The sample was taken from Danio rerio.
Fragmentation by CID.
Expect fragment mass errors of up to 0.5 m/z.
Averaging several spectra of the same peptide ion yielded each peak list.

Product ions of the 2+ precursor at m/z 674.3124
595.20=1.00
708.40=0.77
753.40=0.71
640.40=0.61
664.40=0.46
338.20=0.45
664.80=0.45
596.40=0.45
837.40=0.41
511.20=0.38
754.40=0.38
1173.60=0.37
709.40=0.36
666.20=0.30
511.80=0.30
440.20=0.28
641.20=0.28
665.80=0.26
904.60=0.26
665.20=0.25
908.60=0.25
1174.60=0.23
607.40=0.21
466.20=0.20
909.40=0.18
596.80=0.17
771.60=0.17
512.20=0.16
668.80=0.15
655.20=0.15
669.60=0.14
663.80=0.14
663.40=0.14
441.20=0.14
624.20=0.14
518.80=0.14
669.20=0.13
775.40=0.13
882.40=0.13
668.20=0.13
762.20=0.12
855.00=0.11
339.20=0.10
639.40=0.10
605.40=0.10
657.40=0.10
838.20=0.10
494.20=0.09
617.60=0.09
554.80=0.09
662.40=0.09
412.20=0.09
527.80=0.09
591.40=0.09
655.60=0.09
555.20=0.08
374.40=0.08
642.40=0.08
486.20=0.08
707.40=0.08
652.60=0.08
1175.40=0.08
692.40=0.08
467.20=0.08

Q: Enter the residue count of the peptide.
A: A total of 11 residues.

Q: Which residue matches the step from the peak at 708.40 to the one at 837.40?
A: The interval measures 129.00 and matches glutamate (E), residue mass 129.04.

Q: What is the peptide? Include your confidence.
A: {"E(-18.01)EAQAEIEQYR": "99%"}

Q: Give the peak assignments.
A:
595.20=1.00 y4
708.40=0.77 y5
753.40=0.71 b7
640.40=0.61 b6
664.40=0.46 unassigned
338.20=0.45 y2
664.80=0.45 unassigned
596.40=0.45 unassigned
837.40=0.41 y6
511.20=0.38 b5
754.40=0.38 b7 iso1
1173.60=0.37 b10
709.40=0.36 y5 iso1
666.20=0.30 unassigned
511.80=0.30 unassigned
440.20=0.28 b4
641.20=0.28 unassigned
665.80=0.26 unassigned
904.60=0.26 unassigned
665.20=0.25 unassigned
908.60=0.25 y7
1174.60=0.23 b10 iso1
607.40=0.21 unassigned
466.20=0.20 y3
909.40=0.18 y7 iso1
596.80=0.17 unassigned
771.60=0.17 unassigned
512.20=0.16 unassigned
668.80=0.15 unassigned
655.20=0.15 unassigned
669.60=0.14 unassigned
663.80=0.14 unassigned
663.40=0.14 unassigned
441.20=0.14 unassigned
624.20=0.14 unassigned
518.80=0.14 y8²⁺
669.20=0.13 unassigned
775.40=0.13 unassigned
882.40=0.13 b8
668.20=0.13 unassigned
762.20=0.12 unassigned
855.00=0.11 unassigned
339.20=0.10 unassigned
639.40=0.10 unassigned
605.40=0.10 unassigned
657.40=0.10 unassigned
838.20=0.10 unassigned
494.20=0.09 b5-NH3
617.60=0.09 unassigned
554.80=0.09 unassigned
662.40=0.09 unassigned
412.20=0.09 a4
527.80=0.09 unassigned
591.40=0.09 unassigned
655.60=0.09 unassigned
555.20=0.08 unassigned
374.40=0.08 unassigned
642.40=0.08 unassigned
486.20=0.08 unassigned
707.40=0.08 unassigned
652.60=0.08 unassigned
1175.40=0.08 unassigned
692.40=0.08 unassigned
467.20=0.08 y3 iso1

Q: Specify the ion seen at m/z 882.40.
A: m/z 882.40 corresponds to b8, i.e. the first 8 residues (EEAQAEIE), charge 1+.

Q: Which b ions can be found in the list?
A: b4, b5, b6, b7, b8 and b10.

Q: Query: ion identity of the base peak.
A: Assignment for m/z 595.20: y4, i.e. the last 4 residues (EQYR), charge 1+.